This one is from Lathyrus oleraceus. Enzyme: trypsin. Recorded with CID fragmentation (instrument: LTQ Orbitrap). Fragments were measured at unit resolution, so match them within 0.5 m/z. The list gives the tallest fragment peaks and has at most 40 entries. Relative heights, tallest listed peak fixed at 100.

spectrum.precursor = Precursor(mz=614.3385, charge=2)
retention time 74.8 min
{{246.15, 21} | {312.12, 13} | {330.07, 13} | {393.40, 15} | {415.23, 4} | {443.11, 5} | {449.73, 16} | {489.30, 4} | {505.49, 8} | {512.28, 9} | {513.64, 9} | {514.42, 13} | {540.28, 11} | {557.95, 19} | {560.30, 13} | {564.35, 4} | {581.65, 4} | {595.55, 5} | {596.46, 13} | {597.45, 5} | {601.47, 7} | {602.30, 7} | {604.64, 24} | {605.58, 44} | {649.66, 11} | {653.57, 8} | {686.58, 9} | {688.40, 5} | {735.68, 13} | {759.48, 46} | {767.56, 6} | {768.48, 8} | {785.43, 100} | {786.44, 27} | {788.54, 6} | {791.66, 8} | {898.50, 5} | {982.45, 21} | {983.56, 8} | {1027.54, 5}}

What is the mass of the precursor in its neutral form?
(m/z − 1.00728) × 2 = 1226.662 Da.

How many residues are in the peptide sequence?
Length: 11 residues.

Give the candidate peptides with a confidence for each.
ISELPKANEAR
Assignment confidence: 99%
Not ruled out: none in contention

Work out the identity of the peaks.
  246.15 y2
  312.12 b3-18
  330.07 b3
  393.40 y7^2
  415.23 a4
  443.11 b4
  449.73 y8^2
  489.30 y4
  505.49 y9-18^2
  512.28 a5
  514.42 y9^2
  540.28 b5
  557.95 y10^2
  560.30 y5
  605.58 precursor-18^2
  688.40 y6
  768.48 y7-17
  785.43 y7
  786.44 y7 isotope
  898.50 y8
  982.45 b9
  983.56 b9 isotope
  1027.54 y9